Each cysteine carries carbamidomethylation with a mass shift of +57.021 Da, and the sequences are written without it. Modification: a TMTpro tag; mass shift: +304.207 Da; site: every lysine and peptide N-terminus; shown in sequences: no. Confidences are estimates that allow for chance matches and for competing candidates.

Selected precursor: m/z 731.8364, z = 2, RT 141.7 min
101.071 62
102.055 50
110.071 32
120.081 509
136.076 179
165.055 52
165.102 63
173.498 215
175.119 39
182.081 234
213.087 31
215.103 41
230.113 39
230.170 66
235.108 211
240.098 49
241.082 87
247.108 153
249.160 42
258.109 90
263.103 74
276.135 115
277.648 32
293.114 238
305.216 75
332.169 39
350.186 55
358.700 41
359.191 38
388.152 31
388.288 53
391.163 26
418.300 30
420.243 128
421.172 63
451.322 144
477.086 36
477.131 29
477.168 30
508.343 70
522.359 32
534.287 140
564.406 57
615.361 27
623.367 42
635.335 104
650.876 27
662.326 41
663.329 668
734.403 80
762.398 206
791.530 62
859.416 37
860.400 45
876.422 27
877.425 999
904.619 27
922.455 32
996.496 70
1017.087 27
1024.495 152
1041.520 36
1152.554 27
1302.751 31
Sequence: DNEVDFQEY, probability 99%
Elemental formula: C58[13C]7H92N12[15N]2O24
Error: -0.1 ppm
Cleavages seen: 8 of 8
Protein match: Protein S100-A4 (S100a4, P07091)
Position in protein: 67-75
Species: Mus musculus
What each peak is:
101.071 62 imm Q
102.055 50 imm E
110.071 32 n/a
120.081 509 imm F
136.076 179 imm Y
165.055 52 n/a
165.102 63 n/a
173.498 215 n/a
175.119 39 n/a
182.081 234 y1
213.087 31 n/a
215.103 41 int. VD
230.113 39 int. QE-CO
230.170 66 n/a
235.108 211 int. DF-CO
240.098 49 int. QE-H2O
241.082 87 n/a
247.108 153 n/a
249.160 42 n/a
258.109 90 int. QE
263.103 74 int. DF
276.135 115 int. FQ
277.648 32 n/a
293.114 238 y2-H2O
305.216 75 cleaved tag
332.169 39 n/a
350.186 55 n/a
358.700 41 n/a
359.191 38 n/a
388.152 31 n/a
388.288 53 n/a
391.163 26 int. DFQ
418.300 30 n/a
420.243 128 b1
421.172 63 y3-H2O
451.322 144 n/a
477.086 36 n/a
477.131 29 n/a
477.168 30 n/a
508.343 70 n/a
522.359 32 n/a
534.287 140 b2
564.406 57 n/a
615.361 27 n/a
623.367 42 n/a
635.335 104 a3
650.876 27 n/a
662.326 41 n/a
663.329 668 b3
734.403 80 a4
762.398 206 b4
791.530 62 n/a
859.416 37 b5-H2O
860.400 45 b5-NH3
876.422 27 n/a
877.425 999 b5
904.619 27 n/a
922.455 32 n/a
996.496 70 a6
1017.087 27 n/a
1024.495 152 b6
1041.520 36 n/a
1152.554 27 b7
1302.751 31 n/a

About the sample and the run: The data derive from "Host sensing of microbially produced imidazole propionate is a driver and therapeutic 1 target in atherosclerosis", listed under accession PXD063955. Species: Mus musculus. Enzyme used for proteolysis: trypsin. The peptide ions were fragmented by HCD; the mass spectrometer was Orbitrap Fusion.